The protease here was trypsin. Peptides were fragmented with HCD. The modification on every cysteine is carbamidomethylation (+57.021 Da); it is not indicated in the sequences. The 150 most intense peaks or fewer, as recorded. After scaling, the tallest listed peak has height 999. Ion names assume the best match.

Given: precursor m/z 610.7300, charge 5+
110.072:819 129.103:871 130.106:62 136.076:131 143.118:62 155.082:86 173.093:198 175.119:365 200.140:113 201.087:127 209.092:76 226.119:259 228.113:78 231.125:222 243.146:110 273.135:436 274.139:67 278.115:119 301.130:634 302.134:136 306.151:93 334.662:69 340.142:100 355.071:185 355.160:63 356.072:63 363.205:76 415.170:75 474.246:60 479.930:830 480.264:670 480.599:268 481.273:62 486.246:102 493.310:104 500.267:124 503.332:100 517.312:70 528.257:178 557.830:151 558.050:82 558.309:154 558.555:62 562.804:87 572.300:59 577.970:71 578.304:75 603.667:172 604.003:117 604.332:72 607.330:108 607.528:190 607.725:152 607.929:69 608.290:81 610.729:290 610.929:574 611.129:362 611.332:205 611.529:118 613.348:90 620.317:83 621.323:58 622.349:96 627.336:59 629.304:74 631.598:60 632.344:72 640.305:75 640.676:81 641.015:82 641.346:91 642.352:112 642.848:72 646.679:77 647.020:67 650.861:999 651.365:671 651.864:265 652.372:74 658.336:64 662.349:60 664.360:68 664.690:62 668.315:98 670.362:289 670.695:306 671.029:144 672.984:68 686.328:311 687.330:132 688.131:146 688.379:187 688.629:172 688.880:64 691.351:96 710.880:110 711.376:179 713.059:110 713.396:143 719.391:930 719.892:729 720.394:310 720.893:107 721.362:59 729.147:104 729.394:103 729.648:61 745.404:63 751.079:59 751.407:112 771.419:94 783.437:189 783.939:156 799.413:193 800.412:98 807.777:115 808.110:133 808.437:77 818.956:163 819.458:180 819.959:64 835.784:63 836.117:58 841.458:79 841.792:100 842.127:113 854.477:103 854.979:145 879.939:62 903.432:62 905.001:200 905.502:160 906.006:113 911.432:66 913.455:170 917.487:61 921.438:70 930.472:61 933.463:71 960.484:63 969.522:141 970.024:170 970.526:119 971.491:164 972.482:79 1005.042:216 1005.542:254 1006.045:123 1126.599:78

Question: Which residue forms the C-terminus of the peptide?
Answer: The residue is arginine (R).

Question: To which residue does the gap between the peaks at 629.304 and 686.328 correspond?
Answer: Gap 57.024: glycine (G), residue mass 57.021.

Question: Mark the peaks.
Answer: H immonium 110.072 | Y immonium 136.076 | TA-H2O internal 155.082 | TA internal 173.093 | y1 175.119 | KA internal 200.140 | AE internal 201.087 | NK internal 243.146 | a2 273.135 | a2 iso1 274.139 | YGG internal 278.115 | b2 301.130 | AET internal 302.134 | b6-H2O²⁺ 306.151 | b7-H2O²⁺ 334.662 | b3-H2O 340.142 | b4 415.170 | y11³⁺ 479.930 | y11³⁺ iso1 480.264 | y11³⁺ iso2 480.599 | y7²⁺ 493.310 | a5 500.267 | b5 528.257 | y8²⁺ 557.830 | y15³⁺ 603.667 | y15³⁺ iso1 604.003 | y15³⁺ iso2 604.332 | prec⁵⁺ 610.729 | prec⁵⁺ iso1 610.929 | prec⁵⁺ iso2 611.129 | prec⁵⁺ iso3 611.332 | y9²⁺ 622.349 | b6 629.304 | y10-NH3²⁺ 642.352 | y10-NH3²⁺ iso1 642.848 | y16³⁺ 646.679 | y16³⁺ iso1 647.020 | y10²⁺ 650.861 | y10²⁺ iso1 651.365 | y10²⁺ iso2 651.864 | a7 658.336 | b7-H2O 668.315 | y17³⁺ 670.362 | y17³⁺ iso1 670.695 | y17³⁺ iso2 671.029 | b7 686.328 | b7 iso1 687.330 | y11-NH3²⁺ 710.880 | y11-NH3²⁺ iso1 711.376 | y18³⁺ 713.059 | y18³⁺ iso1 713.396 | y11²⁺ 719.391 | y11²⁺ iso1 719.892 | y11²⁺ iso2 720.394 | y11²⁺ iso3 720.893 | y19³⁺ 751.079 | y19³⁺ iso1 751.407 | a8 771.419 | y12²⁺ 783.437 | y12²⁺ iso1 783.939 | b8 799.413 | b8 iso1 800.412 | y21³⁺ 807.777 | y21³⁺ iso1 808.110 | y13²⁺ 818.956 | y13²⁺ iso1 819.458 | y13²⁺ iso2 819.959 | y22³⁺ 841.458 | y22³⁺ iso1 841.792 | y22³⁺ iso2 842.127 | y14²⁺ 854.477 | y14²⁺ iso1 854.979 | y15²⁺ 905.001 | y15²⁺ iso1 905.502 | y15²⁺ iso2 906.006 | b9 913.455 | y16²⁺ 969.522 | y16²⁺ iso1 970.024 | y16²⁺ iso2 970.526 | y17²⁺ 1005.042 | y17²⁺ iso1 1005.542 | y17²⁺ iso2 1006.045

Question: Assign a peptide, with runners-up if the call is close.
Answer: HYGGLTGLNKAETAAKHGEEQVKIWRR (high)